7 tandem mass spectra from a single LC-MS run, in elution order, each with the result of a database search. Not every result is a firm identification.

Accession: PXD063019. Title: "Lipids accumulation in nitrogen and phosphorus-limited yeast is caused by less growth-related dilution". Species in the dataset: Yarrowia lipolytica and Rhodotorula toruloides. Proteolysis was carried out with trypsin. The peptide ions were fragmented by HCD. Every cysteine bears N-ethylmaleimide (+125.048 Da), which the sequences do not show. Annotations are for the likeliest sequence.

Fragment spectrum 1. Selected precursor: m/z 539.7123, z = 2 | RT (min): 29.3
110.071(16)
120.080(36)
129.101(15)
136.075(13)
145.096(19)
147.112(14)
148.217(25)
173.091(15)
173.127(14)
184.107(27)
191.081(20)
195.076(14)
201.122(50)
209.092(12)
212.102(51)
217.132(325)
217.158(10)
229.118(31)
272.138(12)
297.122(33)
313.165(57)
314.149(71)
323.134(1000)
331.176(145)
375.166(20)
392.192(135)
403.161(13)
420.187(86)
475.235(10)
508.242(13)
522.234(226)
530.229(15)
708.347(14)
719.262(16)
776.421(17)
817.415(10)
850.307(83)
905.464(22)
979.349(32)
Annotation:
y1-H2O	129.101
y1	147.112
a2	201.122
b2	229.118
y5	719.262
y6	850.307
y7	979.349
First choice: VEMDDCNK, 85%
Elemental formula: C42H67N11O18S2
Theoretical neutral mass: 1077.4107 Da

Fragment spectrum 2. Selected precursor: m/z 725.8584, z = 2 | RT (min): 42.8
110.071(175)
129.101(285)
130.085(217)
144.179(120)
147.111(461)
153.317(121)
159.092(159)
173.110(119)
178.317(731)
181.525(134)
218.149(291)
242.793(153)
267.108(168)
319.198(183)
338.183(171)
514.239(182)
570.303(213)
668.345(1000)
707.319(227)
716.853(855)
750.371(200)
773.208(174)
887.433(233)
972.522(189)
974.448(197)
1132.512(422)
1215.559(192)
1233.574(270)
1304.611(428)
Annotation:
y1-H2O	129.101
y1-NH3	130.085
y1	147.111
Imm-W	159.092
y2	218.149
y3	319.198
b5	570.303
y12++	668.345
p-H2O++	716.853
y7	750.371
b7	887.433
b8	974.448
b10	1132.512
b11-H2O	1215.559
b11	1233.574
b12	1304.611
First choice: DRGIQMWSSATAK, 99%
Elemental formula: C61H99N19O20S
Theoretical neutral mass: 1449.7034 Da

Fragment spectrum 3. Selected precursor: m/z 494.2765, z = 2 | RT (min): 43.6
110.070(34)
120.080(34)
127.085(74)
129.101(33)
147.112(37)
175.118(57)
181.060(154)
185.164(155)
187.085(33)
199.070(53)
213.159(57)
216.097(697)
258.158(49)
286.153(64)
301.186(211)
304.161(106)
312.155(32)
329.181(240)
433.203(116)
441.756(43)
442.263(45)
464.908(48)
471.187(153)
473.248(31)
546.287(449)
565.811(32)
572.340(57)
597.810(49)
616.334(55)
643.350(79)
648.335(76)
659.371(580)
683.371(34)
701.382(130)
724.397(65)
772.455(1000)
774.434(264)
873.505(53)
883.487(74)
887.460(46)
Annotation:
y1	175.118
b2-NH3	199.070
b2	216.097
y2-H2O	286.153
a3	301.186
y2	304.161
b3-NH3	312.155
b3	329.181
y3	433.203
y7-H2O++	441.756
b4	442.263
y4	546.287
y5	659.371
y6	772.455
y7-NH3	883.487
First choice: SQLLLEER, 98%
Elemental formula: C42H74N12O15
Theoretical neutral mass: 986.5397 Da

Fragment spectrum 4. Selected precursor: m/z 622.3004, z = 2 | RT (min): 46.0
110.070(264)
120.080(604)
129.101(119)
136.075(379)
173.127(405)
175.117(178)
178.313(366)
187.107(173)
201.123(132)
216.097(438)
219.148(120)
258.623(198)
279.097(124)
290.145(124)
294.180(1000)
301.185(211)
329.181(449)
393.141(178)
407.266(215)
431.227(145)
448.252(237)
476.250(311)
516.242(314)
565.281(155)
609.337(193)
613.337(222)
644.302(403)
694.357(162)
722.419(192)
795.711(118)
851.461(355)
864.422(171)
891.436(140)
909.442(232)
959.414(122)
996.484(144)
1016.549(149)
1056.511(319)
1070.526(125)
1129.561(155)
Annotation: -
First choice: unknown

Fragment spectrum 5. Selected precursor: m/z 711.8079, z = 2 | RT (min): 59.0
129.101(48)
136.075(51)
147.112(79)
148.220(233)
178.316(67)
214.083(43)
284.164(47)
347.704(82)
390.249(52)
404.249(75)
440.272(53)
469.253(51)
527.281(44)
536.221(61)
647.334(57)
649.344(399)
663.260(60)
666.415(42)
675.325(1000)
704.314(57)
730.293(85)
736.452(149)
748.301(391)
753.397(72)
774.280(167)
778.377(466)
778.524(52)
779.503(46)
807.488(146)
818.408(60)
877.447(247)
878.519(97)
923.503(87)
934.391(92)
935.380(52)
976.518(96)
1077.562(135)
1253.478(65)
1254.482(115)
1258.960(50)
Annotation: -
First choice: no reliable match

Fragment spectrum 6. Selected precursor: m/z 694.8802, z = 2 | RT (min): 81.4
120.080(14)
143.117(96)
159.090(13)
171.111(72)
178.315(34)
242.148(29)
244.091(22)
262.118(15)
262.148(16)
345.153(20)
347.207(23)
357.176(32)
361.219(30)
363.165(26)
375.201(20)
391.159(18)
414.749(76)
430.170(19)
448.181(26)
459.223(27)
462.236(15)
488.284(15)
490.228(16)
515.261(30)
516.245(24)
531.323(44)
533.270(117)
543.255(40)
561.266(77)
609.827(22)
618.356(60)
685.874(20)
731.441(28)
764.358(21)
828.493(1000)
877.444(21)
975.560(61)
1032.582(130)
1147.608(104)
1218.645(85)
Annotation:
Imm-F	120.080
y7++	414.749
y8++	488.284
a5	533.270
b5-H2O	543.255
b5	561.266
y5	618.356
p-H2O++	685.874
y6	731.441
y7	828.493
y8	975.560
First choice: QSPTFPLEVSKR, 80%

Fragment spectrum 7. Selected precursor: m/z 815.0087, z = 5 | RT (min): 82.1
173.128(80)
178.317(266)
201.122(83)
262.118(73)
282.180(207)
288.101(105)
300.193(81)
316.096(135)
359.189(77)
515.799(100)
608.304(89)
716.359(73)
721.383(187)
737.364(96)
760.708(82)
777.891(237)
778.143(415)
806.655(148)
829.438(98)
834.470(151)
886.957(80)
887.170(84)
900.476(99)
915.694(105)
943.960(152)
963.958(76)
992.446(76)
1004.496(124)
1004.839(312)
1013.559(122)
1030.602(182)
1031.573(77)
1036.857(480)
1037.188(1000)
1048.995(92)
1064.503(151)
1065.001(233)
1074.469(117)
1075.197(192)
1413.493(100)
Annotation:
a2	173.128
b2	201.122
b3-H2O	282.180
b3	300.193
y3	359.189
y7	716.359
y8	829.438
y9	900.476
b20++	1004.496
y10	1013.559
y31+++	1036.857
y31+++ iso1	1037.188
First choice: ISVLDSSFNPPTAAHQALASHGSDGFEAHLLALSVGNPDK, 60%